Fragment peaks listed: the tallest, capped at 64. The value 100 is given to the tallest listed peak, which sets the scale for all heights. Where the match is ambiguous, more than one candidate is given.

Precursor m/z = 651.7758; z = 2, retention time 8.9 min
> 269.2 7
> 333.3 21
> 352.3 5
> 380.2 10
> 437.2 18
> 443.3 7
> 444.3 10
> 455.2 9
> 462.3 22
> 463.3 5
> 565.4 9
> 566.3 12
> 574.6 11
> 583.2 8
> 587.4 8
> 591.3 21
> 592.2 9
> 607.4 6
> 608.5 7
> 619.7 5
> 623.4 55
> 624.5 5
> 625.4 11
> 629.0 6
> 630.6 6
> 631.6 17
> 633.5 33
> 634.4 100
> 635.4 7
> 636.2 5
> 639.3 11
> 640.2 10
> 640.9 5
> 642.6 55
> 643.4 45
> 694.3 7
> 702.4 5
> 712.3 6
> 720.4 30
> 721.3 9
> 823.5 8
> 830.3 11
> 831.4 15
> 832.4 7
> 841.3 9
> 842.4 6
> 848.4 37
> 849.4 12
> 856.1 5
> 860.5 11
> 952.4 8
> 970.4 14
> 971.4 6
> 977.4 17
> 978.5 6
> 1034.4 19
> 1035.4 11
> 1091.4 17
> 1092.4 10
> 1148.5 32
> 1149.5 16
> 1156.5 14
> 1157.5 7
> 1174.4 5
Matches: unassigned
Measured neutral mass: 1301.537 Da

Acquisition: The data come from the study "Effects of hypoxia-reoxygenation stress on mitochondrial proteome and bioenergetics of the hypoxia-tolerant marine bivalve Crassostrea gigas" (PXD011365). The sample was obtained from Magallana gigas. Recorded for this sample: material: gill mitochondria; extract: phosphoprotein-enriched mitochondrial proteins. Protein digestion was performed with trypsin. Note that fragmentation was by CID. Low-resolution MS/MS; allow 0.5 m/z on fragment masses.